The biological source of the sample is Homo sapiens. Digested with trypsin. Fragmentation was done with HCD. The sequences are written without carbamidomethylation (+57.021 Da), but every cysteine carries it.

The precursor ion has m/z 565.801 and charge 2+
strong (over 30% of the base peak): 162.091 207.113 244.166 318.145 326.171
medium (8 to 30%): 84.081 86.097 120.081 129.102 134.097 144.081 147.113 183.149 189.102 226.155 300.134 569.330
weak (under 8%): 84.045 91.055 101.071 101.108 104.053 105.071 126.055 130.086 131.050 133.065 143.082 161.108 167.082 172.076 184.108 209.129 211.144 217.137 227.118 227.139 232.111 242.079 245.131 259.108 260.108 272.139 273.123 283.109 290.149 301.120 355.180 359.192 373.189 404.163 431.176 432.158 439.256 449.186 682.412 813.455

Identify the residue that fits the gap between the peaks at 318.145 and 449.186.
The residue matching the gap of 131.041 is methionine (M), residue mass 131.040.

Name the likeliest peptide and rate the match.
(ac)-FQMIPLDPK - high, 99%

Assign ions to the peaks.
Q-NH3 immonium (84.045); K-NH3 immonium (84.081); L/I immonium (86.097); Q immonium (101.071); K immonium (101.108); M immonium (104.053); F immonium (120.081); y1-H2O (129.102); y1-NH3 (130.086); y1 (147.113); a1 (162.091); int. IP-CO (183.149); int. IP (211.144); int. MI-CO (217.137); y2-H2O (226.155); y2-NH3 (227.139); int. QM-CO (232.111); y2 (244.166); int. MI (245.131); int. QM (260.108); a2 (290.149); b2-H2O (300.134); b2-NH3 (301.120); b2 (318.145); int. PLD (326.171); y3 (359.192); int. QMI (373.189); b3-H2O (431.176); b3-NH3 (432.158); int. IPLD (439.256); b3 (449.186); y5 (569.330); y6 (682.412); y7 (813.455)

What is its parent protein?
Thrombospondin-1 (THBS1, P07996), residues 960 to 968.